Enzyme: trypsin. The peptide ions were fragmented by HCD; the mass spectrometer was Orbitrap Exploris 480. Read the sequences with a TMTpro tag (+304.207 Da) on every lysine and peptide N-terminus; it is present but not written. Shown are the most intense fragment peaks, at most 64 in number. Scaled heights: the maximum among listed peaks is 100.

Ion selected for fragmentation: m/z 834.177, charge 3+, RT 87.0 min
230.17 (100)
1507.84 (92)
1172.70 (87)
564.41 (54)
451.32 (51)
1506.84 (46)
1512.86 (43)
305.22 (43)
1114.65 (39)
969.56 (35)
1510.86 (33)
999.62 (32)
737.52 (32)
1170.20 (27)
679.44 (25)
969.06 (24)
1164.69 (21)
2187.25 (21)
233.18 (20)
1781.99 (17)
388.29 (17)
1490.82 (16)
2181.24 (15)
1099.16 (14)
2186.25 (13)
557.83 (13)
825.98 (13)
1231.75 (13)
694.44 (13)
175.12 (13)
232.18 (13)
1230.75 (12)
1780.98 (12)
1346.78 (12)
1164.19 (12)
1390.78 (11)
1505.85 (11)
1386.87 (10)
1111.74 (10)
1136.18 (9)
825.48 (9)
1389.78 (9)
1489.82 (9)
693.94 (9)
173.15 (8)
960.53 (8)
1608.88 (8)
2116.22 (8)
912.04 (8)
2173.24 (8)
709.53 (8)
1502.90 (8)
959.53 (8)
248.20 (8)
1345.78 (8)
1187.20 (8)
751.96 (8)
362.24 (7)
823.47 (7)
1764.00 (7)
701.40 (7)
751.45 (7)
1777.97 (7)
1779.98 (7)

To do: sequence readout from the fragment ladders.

Since the precursor at m/z 834.177 has charge 3+, its neutral mass is 2499.509 Da.

Take water plus a proton (19.018) as the start and read the y series from the C-terminus:
y1 451.32: +432.30 = K(+304.21)
y2 564.41: +113.09 = L/I
y3 679.44: +115.03 = D
y4 1111.74: +432.30 = K(+304.21)
y6 1386.87: +275.13 = a gap (could be F + Q, in either order)
y 1764.00: +377.13 = an unassigned stretch
Interval from the last y ion to the full peptide (MH+): 736.52 = K(+304.21) with the terminal +304.21

Series: b; read from: N-terminus; start: a proton (1.007):
b1 737.52: +736.51 = K(+304.21) with the terminal +304.21
b3 999.62: +262.10 = a gap (could be D + F, or M + M, in either order)
b4 1114.65: +115.03 = D
b6 1389.78: +275.13 = a gap (could be F + Q, in either order)

What the steps support is K[262.10]D[275.13]KDLK; they leave the rest open. Read L as L or I.

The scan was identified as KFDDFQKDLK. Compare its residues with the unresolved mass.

The gap of 262.10 is FD, calculated 262.095.
The gap of 275.13 is FQ, calculated 275.127.
Whole peptide: calculated 2499.484 Da, measured 2499.509.

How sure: 99%
Ions assigned:
305.22 tag ion
451.32 y1
557.83 b4++
564.41 y2
679.44 y3
693.94 y6++
694.44 y6++ isotope
709.53 a1
737.52 b1
751.45 y7++
751.96 y7++ isotope
823.47 internal DFQK
969.06 b8++
969.56 b8++ isotope
999.62 b3
1111.74 y4
1114.65 b4
1386.87 y6
1389.78 b6
1390.78 b6 isotope
1764.00 y9